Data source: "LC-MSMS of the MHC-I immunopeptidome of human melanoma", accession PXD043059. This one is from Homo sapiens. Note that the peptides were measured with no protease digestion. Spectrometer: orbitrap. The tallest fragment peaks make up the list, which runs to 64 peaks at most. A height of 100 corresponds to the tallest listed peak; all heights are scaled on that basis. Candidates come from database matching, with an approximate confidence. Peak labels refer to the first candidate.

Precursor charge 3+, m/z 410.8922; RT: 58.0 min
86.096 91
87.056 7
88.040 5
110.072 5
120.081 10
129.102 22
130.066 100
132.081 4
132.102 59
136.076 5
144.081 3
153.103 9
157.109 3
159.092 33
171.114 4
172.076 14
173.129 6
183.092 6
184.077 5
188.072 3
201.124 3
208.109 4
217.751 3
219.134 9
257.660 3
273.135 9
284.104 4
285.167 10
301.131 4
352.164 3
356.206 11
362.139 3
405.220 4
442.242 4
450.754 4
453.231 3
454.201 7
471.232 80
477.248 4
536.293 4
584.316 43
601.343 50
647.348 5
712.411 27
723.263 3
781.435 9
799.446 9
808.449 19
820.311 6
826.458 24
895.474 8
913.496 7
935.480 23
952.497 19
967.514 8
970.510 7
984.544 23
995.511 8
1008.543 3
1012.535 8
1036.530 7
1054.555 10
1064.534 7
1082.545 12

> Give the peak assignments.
{"132.102": "y1 +L", "219.134": "y2 +S", "647.348": "y5 +KNW", "285.167": "b2 +RQ", "356.206": "b3 +A", "471.232": "b4 +D", "584.316": "b5 +L", "712.411": "b6 +K", "826.458": "b7 +N", "1012.535": "b8 +W", "201.124": "y2-H2O", "454.201": "b4-NH3", "808.449": "b7-H2O", "995.511": "b8-NH3", "1082.545": "b9-NH3", "984.544": "a8", "273.135": "internal-NW-CO", "301.131": "internal-NW", "86.096": "L/I immonium", "87.056": "N immonium", "88.040": "D immonium", "159.092": "W immonium"}

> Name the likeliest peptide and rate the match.
RQADLKNWSL 0.99

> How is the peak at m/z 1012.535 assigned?
Ion b8 is the peak at m/z 1012.535: the first 8 residues (RQADLKNW), charge 1+.

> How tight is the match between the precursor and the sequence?
From the calculated m/z, 410.8912, an error of +2.5 ppm follows.

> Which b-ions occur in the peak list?
b2, b3, b4, b5, b6, b7 and b8.

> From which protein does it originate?
Forkhead box protein J3 (FOXJ3, Q9UPW0), residues 491 to 500.